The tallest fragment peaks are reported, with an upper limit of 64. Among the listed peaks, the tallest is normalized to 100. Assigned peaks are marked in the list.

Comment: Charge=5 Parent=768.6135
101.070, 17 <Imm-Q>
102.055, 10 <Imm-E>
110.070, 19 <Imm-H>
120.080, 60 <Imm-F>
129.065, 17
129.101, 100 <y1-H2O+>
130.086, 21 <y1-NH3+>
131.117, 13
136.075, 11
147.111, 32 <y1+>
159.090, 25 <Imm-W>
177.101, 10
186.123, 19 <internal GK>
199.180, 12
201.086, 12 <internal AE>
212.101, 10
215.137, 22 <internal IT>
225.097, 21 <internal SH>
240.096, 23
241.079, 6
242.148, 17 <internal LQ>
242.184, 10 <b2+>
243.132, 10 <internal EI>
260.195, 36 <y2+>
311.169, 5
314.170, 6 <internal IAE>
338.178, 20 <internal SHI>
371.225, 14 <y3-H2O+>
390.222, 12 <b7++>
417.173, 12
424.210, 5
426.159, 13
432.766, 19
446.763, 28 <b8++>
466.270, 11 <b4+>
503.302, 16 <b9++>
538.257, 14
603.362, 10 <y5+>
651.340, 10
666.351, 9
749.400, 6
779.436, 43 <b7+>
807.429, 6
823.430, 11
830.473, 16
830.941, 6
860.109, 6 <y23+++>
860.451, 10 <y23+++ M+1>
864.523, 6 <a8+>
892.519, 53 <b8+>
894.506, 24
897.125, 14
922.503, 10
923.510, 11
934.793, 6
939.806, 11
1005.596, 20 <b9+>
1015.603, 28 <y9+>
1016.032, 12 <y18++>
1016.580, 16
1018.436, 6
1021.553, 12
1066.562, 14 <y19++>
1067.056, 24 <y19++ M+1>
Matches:
1. IKSHIAEILQQEGFITGWKTEDAEVGKNLTLELK: 90%
Modifications: none; Backbone bonds with an ion: 12 of 33; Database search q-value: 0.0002; Species: Streptomyces coelicolor; Precursor neutral mass: 3838.031 Da

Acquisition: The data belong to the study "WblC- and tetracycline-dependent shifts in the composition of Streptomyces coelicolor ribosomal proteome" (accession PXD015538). The sample derives from Streptomyces coelicolor A3(2). Experimental condition: strain: A3(2); material: 70S ribosome fraction; genotype: wild type; treatment: untreated. Digestion enzyme: trypsin. Which instrument and fragmentation? Q Exactive and HCD.